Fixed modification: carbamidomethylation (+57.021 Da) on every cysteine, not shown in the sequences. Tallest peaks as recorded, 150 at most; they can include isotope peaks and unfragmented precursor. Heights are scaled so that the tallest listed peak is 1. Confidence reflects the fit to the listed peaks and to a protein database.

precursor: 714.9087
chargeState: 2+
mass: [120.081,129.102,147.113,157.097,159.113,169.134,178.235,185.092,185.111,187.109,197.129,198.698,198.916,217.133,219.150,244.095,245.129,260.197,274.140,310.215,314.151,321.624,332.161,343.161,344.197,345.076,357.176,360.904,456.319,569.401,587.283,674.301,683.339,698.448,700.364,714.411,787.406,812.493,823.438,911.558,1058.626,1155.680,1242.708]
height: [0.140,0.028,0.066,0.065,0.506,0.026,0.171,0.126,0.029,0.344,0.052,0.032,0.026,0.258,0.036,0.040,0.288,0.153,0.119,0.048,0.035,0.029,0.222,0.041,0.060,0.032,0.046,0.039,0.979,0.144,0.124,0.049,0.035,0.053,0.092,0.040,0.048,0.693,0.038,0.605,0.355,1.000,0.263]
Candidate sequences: {"SVSPFVNEIPVLK": "99%"}
Modified residues: none
Chemical formula: C67H109N15O19
Calculated mass: 1427.8024 Da
Error: +0.3 ppm
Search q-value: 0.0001
From protein: Uncharacterized protein LOC113505809 (LOC113505809, A0A7E5WVX4)
Organism: Trichoplusia ni
Neutral mass: 1427.803 Da
Residues the ladder does not order: S1-V2, P10-V11
Labelled peaks: 120.081: imm. F, 129.102: y1-H2O, 147.113: y1, 157.097: SP-CO internal, 159.113: a2, 169.134: PV-CO internal, 185.092: SP internal, 187.109: b2, 197.129: PV internal, 217.133: PF-CO internal, 244.095: NE internal, 245.129: PF internal, 260.197: y2, 274.140: b3, 310.215: IPV internal, 314.151: SPF-H2O internal, 332.161: SPF internal, 343.161: VNE internal, 344.197: PFV internal, 357.176: NEI internal, 456.319: y4, 569.401: y5, 587.283: PFVNE internal, 698.448: y6, 700.364: PFVNEI internal, 812.493: y7, 911.558: y8, 1058.626: y9, 1155.680: y10, 1242.708: y11

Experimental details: The study covers Spodoptera frugiperda and Trichoplusia ni. Conditions of this sample: strain: High Five; material: cells; extract: tryptic peptides, high pH reversed-phase prefractionated; method: MaxQuant Andromeda peak list, HCD FTMS. The digest was prepared with trypsin. The peak lists were processed by MaxQuant, which moves fragments of known charge to their 1+ m/z.